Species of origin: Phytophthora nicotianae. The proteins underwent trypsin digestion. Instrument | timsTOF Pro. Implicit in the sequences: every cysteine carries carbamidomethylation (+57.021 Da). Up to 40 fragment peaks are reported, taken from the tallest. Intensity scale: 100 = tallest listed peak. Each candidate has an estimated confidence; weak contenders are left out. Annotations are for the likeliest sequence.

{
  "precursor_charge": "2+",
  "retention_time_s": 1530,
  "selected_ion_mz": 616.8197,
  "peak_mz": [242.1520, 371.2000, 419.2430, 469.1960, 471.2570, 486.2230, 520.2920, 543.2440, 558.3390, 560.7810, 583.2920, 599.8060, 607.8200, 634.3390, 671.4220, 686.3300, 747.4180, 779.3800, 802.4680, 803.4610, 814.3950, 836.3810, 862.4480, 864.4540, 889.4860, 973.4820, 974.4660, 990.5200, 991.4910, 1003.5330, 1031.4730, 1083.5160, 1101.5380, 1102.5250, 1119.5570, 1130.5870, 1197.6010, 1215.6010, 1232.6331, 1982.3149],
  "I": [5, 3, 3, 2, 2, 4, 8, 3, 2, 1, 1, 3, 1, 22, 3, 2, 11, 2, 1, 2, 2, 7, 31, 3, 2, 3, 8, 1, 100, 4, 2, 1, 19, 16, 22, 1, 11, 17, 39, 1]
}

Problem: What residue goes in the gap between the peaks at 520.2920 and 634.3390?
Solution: The gap equals 114.0470 and corresponds to asparagine (N), which has a residue mass of 114.0429.

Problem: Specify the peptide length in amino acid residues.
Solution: A total of 10 residues.

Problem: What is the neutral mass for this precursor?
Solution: In daltons, 1231.625, from (m/z − 1.00728) × 2.

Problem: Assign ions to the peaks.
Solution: y3 +IMR 419.2430, y4 +T 520.2920, y5 +N 634.3390, y6 +L 747.4180, y7 +D 862.4480, y8 +E 991.4910, y9 +Q 1119.5570, b2 +LQ 242.1520, b4 +ED 486.2230, b7 +LNT 814.3950, y8-18 973.4820, y8-17 974.4660, y9-18 1101.5380, y9-17 1102.5250, b4-17 469.1960, precursor-18^2+ 607.8200, precursor 1232.6331

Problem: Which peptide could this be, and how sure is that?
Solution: LQEDLNTIMR
Estimated probability: 99%
Other contenders: none

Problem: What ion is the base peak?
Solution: m/z 991.4910 is assigned as y8, that is, the last 8 residues (EDLNTIMR), charge 1+.

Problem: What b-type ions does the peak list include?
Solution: b2, b4 and b7.

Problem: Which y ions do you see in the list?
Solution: y3, y4, y5, y6, y7, y8 and y9.